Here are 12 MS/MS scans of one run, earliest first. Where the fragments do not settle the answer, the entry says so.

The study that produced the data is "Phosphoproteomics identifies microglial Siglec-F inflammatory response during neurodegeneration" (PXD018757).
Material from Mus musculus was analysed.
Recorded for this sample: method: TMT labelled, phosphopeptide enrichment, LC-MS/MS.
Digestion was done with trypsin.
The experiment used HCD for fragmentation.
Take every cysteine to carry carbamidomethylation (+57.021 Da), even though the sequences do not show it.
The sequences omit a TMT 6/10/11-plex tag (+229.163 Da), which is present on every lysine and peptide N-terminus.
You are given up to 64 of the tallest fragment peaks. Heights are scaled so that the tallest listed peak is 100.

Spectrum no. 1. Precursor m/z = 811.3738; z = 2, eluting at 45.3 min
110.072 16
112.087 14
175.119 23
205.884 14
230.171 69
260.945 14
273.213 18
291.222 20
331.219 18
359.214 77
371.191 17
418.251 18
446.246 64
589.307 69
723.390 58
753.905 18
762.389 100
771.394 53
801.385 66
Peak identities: 175.119 is y1 | 589.307 is y6 | 801.385 is y8 | 359.214 is b1 | 446.246 is b2 | 723.390 is b5-H3PO4 | 331.219 is a1 | 418.251 is a2 | 762.389 is parent-H3PO4(2+) | 112.087 is immonium R-NH3 | 230.171 is tag ion
Matches: {"ESPPT(+79.97)PDQGAASR": "90%"}
Monoisotopic mass: 1620.7348 Da
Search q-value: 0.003
Species: Mus musculus
Measured neutral mass: 1620.733 Da

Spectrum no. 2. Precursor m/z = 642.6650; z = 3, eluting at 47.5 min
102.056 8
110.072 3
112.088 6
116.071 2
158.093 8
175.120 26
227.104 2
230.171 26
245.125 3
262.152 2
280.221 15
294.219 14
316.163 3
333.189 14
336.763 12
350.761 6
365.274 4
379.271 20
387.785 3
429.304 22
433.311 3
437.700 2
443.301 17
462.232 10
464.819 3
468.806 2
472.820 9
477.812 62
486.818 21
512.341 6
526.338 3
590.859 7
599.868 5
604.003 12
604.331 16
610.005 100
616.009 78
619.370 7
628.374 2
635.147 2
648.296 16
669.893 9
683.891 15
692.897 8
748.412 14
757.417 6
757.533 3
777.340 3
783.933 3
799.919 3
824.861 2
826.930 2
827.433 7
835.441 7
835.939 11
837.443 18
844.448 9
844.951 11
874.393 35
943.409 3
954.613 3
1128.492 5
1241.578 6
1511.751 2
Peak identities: 175.120 is y1 | 262.152 is y2 | 333.189 is y3 | 462.232 is y4 | 648.296 is y6 | 777.340 is y7 | 874.393 is y8 | 437.700 is y8(2+) | 294.219 is b1(2+) | 350.761 is b2(2+) | 757.533 is b3 | 379.271 is b3(2+) | 443.301 is b4(2+) | 158.093 is y1-NH3 | 245.125 is y2-NH3 | 316.163 is y3-NH3 | 943.409 is y9-H3PO4 | 1128.492 is y11-H3PO4 | 1241.578 is y12-H3PO4 | 954.613 is b5-H3PO4 | 477.812 is b5-H3PO4(2+) | 526.338 is b6-H3PO4(2+) | 590.859 is b7-H3PO4(2+) | 619.370 is b8-H3PO4(2+) | 683.891 is b9-H3PO4(2+) | 748.412 is b10-H3PO4(2+) | 783.933 is b11-H3PO4(2+) | 610.005 is parent-H3PO4(3+) | 227.104 is int PE | 102.056 is immonium E | 112.088 is immonium R-NH3 | 230.171 is tag ion
Matches: {"KLGQS(+79.97)PEGEEASR": "99%"}
Monoisotopic mass: 1924.9661 Da
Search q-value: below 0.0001
Species: Mus musculus
Measured neutral mass: 1924.973 Da

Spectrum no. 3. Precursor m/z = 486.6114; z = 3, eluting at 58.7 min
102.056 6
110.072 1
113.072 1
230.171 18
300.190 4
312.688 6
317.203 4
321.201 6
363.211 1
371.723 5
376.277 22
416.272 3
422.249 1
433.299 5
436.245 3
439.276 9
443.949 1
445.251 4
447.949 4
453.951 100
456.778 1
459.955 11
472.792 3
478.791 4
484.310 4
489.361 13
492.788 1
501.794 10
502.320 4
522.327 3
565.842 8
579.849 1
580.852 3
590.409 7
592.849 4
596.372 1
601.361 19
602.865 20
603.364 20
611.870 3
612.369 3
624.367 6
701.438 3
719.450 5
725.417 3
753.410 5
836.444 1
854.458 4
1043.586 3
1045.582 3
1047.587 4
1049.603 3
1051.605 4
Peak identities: 376.277 is y1 | 489.361 is y2 | 590.409 is y3 | 719.450 is y4 | 317.203 is b1 | 416.272 is b2 | 701.438 is y4-H2O | 472.792 is y6-H3PO4(2+) | 522.327 is y7-H3PO4(2+) | 321.201 is b4-H3PO4(2+) | 436.245 is b6-H3PO4(2+) | 492.788 is b7-H3PO4(2+) | 453.951 is parent-H3PO4(3+) | 102.056 is immonium E | 230.171 is tag ion
Matches: {"SVS(+79.97)RETLK": "99%"}
Monoisotopic mass: 1456.8056 Da
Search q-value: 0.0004
Species: Mus musculus
Measured neutral mass: 1456.812 Da

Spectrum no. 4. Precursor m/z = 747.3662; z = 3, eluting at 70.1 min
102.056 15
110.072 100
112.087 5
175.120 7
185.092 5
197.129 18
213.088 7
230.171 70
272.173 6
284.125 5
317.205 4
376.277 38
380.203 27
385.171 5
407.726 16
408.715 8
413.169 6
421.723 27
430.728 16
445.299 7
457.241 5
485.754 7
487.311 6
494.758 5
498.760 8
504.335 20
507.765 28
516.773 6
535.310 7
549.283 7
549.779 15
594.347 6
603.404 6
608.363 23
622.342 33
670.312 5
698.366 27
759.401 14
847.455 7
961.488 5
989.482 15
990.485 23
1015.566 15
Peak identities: 376.277 is y1 | 317.205 is b1 | 535.310 is b3 | 622.342 is b4 | 759.401 is b5 | 380.203 is b5(2+) | 430.728 is b6(2+) | 516.773 is b8(2+) | 445.299 is y2-H3PO4 | 608.363 is y3-H3PO4 | 421.723 is b6-H2O(2+) | 457.241 is b7-H2O(2+) | 507.765 is b8-H2O(2+) | 594.347 is a4 | 110.072 is immonium H | 230.171 is tag ion
Matches: {"SFASHTATM(+15.99)VQQYS(+79.97)K": "98%"}
Monoisotopic mass: 2239.0750 Da
Species: Mus musculus
Measured neutral mass: 2239.077 Da

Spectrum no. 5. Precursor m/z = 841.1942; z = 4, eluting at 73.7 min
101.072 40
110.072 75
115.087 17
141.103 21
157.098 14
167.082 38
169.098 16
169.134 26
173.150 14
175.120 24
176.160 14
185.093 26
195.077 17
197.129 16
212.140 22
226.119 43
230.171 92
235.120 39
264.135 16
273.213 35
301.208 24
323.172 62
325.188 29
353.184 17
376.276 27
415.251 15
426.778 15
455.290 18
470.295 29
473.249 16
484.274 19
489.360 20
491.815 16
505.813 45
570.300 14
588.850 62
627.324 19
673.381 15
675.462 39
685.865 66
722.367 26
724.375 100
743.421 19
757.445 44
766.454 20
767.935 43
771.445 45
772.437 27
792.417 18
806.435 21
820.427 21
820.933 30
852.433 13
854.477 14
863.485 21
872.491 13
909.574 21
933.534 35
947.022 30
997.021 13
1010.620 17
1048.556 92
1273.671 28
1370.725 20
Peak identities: 175.120 is y1 | 473.249 is y5 | 570.300 is y6 | 627.324 is y7 | 724.375 is y8 | 852.433 is y9 | 1048.556 is y11 | 1273.671 is y13 | 1370.725 is y14 | 685.865 is y14(2+) | 301.208 is b1 | 415.251 is b2 | 722.367 is b12(2+) | 820.427 is b14(2+) | 484.274 is b3-H3PO4 | 673.381 is b12-H3PO4(2+) | 771.445 is b14-H3PO4(2+) | 863.485 is b16-H3PO4(2+) | 273.213 is a1 | 323.172 is int PPQ | 325.188 is int QPV | 353.184 is int PSPA | 101.072 is immonium Q | 230.171 is tag ion | 820.933 is b14(2+) iso1
Matches: {"ANS(+79.97)VQAARPAPAPVPSPAPPQPVQPGPPGGSR": "90%"}
Monoisotopic mass: 3360.7295 Da
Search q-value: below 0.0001
Species: Mus musculus
Measured neutral mass: 3360.748 Da

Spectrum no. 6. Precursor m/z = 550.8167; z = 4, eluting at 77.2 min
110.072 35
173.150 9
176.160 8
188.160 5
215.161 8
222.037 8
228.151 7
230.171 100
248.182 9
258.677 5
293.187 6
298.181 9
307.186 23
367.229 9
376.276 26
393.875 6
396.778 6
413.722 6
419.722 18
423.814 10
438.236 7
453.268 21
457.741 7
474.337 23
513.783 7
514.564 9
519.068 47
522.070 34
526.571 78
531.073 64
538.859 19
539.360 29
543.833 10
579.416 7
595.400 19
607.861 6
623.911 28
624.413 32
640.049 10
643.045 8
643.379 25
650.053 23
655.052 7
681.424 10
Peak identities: 376.276 is y1 | 423.814 is y3(2+) | 474.337 is y4(2+) | 538.859 is y5(2+) | 595.400 is y6(2+) | 623.911 is y7(2+) | 681.424 is y8(2+) | 307.186 is b4-H3PO4(2+) | 513.783 is b8-H3PO4(2+) | 230.171 is tag ion | 624.413 is y7(2+) iso1
Matches: {"RASS(+79.97)QDGLETLKK": "70%", "RAS(+79.97)SQDGLETLKK": "30%"}
Species: Mus musculus
Measured neutral mass: 2199.238 Da

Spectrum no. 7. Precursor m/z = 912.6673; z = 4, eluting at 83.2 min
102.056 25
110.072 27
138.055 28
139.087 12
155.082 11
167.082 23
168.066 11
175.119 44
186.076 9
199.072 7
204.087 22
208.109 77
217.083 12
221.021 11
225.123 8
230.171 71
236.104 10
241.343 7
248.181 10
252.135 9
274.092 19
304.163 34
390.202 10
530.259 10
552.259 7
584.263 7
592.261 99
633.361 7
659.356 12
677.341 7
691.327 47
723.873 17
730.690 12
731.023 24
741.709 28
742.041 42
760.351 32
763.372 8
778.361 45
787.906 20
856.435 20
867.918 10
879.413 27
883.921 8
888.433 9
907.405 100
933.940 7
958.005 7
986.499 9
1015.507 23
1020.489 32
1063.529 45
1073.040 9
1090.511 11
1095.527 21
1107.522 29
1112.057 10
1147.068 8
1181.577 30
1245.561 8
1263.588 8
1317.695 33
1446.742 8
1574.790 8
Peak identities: 175.119 is y1 | 304.163 is y2 | 530.259 is y4 | 888.433 is y12(2+) | 1095.527 is y16(2+) | 730.690 is y16(3+) | 390.202 is b1 | 592.261 is b3 | 691.327 is b4 | 778.361 is b5 | 907.405 is b6 | 1020.489 is b7 | 1107.522 is b8 | 1317.695 is y9-CH4SO | 1446.742 is y10-CH4SO | 856.435 is y12-CH4SO(2+) | 1063.529 is y16-CH4SO(2+) | 760.351 is b5-H2O | 879.413 is a6 | 155.082 is int PG | 199.072 is int SE-H2O | 217.083 is int SE | 252.135 is int PPG | 552.259 is int PGPYH | 102.056 is immonium E | 110.072 is immonium H | 230.171 is tag ion | 731.023 is y16(3+) iso1
Matches: {"CSDVSELSSS(+79.97)PPGPYHQEPYM(+15.99)SKPEER": "75%", "CSDVSELSS(+79.97)SPPGPYHQEPYM(+15.99)SKPEER": "15%"}
Species: Mus musculus
Measured neutral mass: 3646.640 Da

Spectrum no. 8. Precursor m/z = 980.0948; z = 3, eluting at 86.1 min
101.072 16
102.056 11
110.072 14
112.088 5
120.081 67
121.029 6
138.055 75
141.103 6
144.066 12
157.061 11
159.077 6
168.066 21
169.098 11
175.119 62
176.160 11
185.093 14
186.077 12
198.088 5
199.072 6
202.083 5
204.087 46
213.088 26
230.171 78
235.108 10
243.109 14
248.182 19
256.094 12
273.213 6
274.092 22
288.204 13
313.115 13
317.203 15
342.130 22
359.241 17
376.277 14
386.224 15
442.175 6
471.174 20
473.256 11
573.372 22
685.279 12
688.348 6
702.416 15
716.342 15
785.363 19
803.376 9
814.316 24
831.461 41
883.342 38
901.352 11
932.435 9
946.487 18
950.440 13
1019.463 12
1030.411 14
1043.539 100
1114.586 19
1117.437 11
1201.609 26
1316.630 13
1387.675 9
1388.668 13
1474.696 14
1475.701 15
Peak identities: 175.119 is y1 | 288.204 is y2 | 359.241 is y3 | 573.372 is y5 | 702.416 is y6 | 831.461 is y7 | 946.487 is y8 | 1043.539 is y9 | 1114.586 is y10 | 1201.609 is y11 | 1316.630 is y12 | 1387.675 is y13 | 1474.696 is y14 | 317.203 is b1 | 685.279 is b4 | 814.316 is b5 | 901.352 is b6 | 386.224 is b2-H3PO4 | 473.256 is b3-H3PO4 | 716.342 is b5-H3PO4 | 803.376 is b6-H3PO4 | 883.342 is b6-H2O | 950.440 is b7-H3PO4 | 1030.411 is b7-H2O | 1117.437 is b8-H2O | 141.103 is int AP-CO | 159.077 is int SA | 169.098 is int AP | 185.093 is int PD-CO | 202.083 is int SN | 213.088 is int PD | 235.108 is int SF | 243.109 is int NQ | 342.130 is int PDE | 471.174 is int PDEE | 101.072 is immonium Q | 102.056 is immonium E | 112.088 is immonium R-NH3 | 120.081 is immonium F | 230.171 is tag ion | 1388.668 is y13 iso1 | 1475.701 is y14 iso1
Matches: {"SS(+79.97)SNESFSSNQSADSAPDEETLALR": "60%", "SSS(+79.97)NESFSSNQSADSAPDEETLALR": "30%"}
Measured neutral mass: 2937.263 Da

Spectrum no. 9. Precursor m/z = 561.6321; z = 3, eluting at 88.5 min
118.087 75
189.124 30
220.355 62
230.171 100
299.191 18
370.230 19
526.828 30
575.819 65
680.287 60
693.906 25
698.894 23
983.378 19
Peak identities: 118.087 is y1 | 189.124 is y2 | 680.287 is b4 | 575.819 is b6(2+) | 370.230 is b2-H3PO4 | 526.828 is b6-H3PO4(2+) | 698.894 is b10-H3PO4(2+) | 230.171 is tag ion
Matches: {"S(+79.97)APDLKESGAAV": "90%"}
Monoisotopic mass: 1681.8694 Da
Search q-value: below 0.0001
Species: Mus musculus
Measured neutral mass: 1681.874 Da

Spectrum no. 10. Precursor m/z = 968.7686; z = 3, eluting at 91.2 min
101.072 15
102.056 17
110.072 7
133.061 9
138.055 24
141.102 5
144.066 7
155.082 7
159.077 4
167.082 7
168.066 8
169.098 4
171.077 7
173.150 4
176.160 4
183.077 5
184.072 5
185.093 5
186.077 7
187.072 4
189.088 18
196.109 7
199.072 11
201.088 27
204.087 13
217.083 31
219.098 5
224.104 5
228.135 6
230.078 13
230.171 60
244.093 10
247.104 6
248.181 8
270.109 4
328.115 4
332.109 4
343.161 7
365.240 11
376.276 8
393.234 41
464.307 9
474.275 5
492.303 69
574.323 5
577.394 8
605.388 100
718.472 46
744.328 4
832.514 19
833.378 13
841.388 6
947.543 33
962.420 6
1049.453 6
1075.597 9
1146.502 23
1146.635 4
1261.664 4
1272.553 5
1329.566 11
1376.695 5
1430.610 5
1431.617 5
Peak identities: 219.098 is y2 | 833.378 is y8 | 962.420 is y9 | 1049.453 is y10 | 1146.502 is y11 | 393.234 is b1 | 492.303 is b2 | 605.388 is b3 | 718.472 is b4 | 832.514 is b5 | 947.543 is b6 | 1075.597 is b7 | 1146.635 is b8 | 1261.664 is b9 | 1376.695 is b10 | 201.088 is y2-H2O | 1272.553 is y13-H3PO4 | 1329.566 is y14-H3PO4 | 1430.610 is y15-H3PO4 | 365.240 is a1 | 464.307 is a2 | 577.394 is a3 | 159.077 is int TG | 167.082 is int PS-H2O | 185.093 is int PS | 187.072 is int AD | 189.088 is int DT-CO | 199.072 is int DT-H2O | 217.083 is int DT | 228.135 is int LN | 230.078 is int ND | 244.093 is int DQ | 332.109 is int DDT | 343.161 is int LND | 101.072 is immonium Q | 102.056 is immonium E | 230.171 is tag ion | 1431.617 is y15-H3PO4 iso1
Matches: {"YVLLNDQADDTGGS(+79.97)PSENRGAESEA": "98%"}
Monoisotopic mass: 2903.2661 Da
Species: Mus musculus
Measured neutral mass: 2903.284 Da

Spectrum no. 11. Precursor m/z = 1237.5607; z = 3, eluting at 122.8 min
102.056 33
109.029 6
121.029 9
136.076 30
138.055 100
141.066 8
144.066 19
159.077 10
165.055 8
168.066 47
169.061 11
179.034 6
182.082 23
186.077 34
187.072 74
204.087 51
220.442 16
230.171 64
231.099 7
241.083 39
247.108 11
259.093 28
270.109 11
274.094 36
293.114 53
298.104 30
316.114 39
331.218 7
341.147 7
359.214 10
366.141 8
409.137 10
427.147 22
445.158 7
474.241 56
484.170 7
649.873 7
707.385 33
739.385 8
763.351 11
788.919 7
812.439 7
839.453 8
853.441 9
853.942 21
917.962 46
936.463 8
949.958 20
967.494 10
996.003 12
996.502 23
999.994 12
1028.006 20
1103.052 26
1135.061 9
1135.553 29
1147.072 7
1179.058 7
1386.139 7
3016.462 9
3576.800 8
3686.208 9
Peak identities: 182.082 is y1 | 359.214 is b1 | 474.241 is b2 | 763.351 is b5 | 739.385 is b9(2+) | 949.958 is b12(2+) | 1028.006 is b14(2+) | 1135.061 is b16(2+) | 293.114 is y2-H2O | 812.439 is b6-CH4SO | 331.218 is a1 | 102.056 is immonium E | 136.076 is immonium Y | 230.171 is tag ion
Matches: {"EDM(+15.99)AALEKDYEEVGVDSVEGEGEEEGEEY": "90%"}
Monoisotopic mass: 3709.6242 Da
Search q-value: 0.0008
Measured neutral mass: 3709.660 Da

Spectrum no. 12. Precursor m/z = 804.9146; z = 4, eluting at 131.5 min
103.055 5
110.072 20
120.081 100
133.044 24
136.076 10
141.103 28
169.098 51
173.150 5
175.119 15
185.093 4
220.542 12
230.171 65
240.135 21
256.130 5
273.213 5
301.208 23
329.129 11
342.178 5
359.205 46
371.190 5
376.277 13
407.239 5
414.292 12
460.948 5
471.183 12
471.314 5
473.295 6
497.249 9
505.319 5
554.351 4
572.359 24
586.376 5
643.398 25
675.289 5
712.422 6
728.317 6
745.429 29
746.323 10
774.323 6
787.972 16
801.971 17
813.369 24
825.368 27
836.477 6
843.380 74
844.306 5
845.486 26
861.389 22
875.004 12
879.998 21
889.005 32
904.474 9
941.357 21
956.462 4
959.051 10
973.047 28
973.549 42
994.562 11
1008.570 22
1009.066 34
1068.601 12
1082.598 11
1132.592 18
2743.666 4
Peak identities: 175.119 is y1 | 359.205 is y3 | 844.306 is y7 | 941.357 is y8 | 471.183 is y8(2+) | 301.208 is b1 | 414.292 is b2 | 471.314 is b3 | 572.359 is b4 | 643.398 is b5 | 904.474 is b7 | 1132.592 is b9 | 745.429 is b10(2+) | 801.971 is b11(2+) | 845.486 is b12(2+) | 889.005 is b13(2+) | 973.047 is b15(2+) | 1008.570 is b16(2+) | 342.178 is y3-NH3 | 675.289 is y6-H3PO4 | 746.323 is y7-H3PO4 | 843.380 is y8-H3PO4 | 956.462 is y9-H3PO4 | 554.351 is b4-H2O | 836.477 is b12-H2O(2+) | 879.998 is b13-H2O(2+) | 273.213 is a1 | 141.103 is int PA-CO | 169.098 is int PA | 185.093 is int SP | 240.135 is int PAA | 256.130 is int SPA | 329.129 is int PAC | 473.295 is int DK | 586.376 is int LDK | 120.081 is immonium F | 133.044 is immonium C(cam) | 230.171 is tag ion | 973.549 is b15(2+) iso1 | 1009.066 is b16(2+) iso1
Matches: {"AIGTACTLDKLSSPAAFLPACSS(+79.97)PSR": "80%", "AIGTACTLDKLSSPAAFLPACS(+79.97)SPSR": "15%"}
Species: Mus musculus
Measured neutral mass: 3215.629 Da